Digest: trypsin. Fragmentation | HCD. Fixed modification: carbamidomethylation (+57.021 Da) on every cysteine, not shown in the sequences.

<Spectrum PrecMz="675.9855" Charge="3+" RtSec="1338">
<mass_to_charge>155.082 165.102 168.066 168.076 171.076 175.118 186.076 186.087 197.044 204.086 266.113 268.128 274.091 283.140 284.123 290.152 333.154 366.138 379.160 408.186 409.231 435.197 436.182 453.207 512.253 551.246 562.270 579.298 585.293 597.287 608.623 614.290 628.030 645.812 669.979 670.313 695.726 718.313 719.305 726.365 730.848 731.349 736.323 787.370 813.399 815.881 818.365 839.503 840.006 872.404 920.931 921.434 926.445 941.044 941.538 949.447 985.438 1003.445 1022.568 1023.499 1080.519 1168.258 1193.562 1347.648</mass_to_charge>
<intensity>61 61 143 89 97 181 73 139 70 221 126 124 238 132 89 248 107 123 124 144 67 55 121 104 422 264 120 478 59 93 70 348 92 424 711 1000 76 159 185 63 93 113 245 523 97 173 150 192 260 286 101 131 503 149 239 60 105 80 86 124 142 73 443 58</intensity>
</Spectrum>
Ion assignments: 175.12 = y1 | 409.23 = y3 | 579.30 = y5 | 290.15 = y5^2 | 726.37 = y6 | 813.40 = y7 | 926.45 = y8 | 1023.50 = y9 | 512.25 = y9^2 | 1080.52 = y10 | 1193.56 = y11 | 597.29 = y11^2 | 645.81 = y12^2 | 1347.65 = y13 | 730.85 = y14^2 | 787.37 = y15^2 | 815.88 = y16^2 | 872.40 = y17^2 | 920.93 = y18^2 | 614.29 = y18^3 | 949.45 = y19^2 | 186.09 = b2 | 283.14 = b3 | 453.21 = b5 | 736.32 = b8 | 1003.45 = b11 | 562.27 = y5-17 | 168.08 = b2-18 | 266.11 = b3-17 | 379.16 = b4-17 | 435.20 = b5-18 | 436.18 = b5-17 | 718.31 = b8-18 | 985.44 = b11-18 | 669.98 = parent-18^3 | 670.31 = parent-17^3 | 155.08 = internal GP | 171.08 = internal P[Oxidation]G | 268.13 = internal GPP[Oxidation] | 284.12 = internal P[Oxidation]GP[Oxidation] | 551.25 = internal PP[Oxidation]GP[Oxidation]P[Oxidation]G | 731.35 = y14^2 isotope | 921.43 = y18^2 isotope
Proposed peptide: QGPP[Oxidation]GP[Oxidation]P[Oxidation]GPP[Oxidation]GPP[Oxidation]SFP[Oxidation]GPHR - leaning, 75%
Neutral mass: 2024.935 Da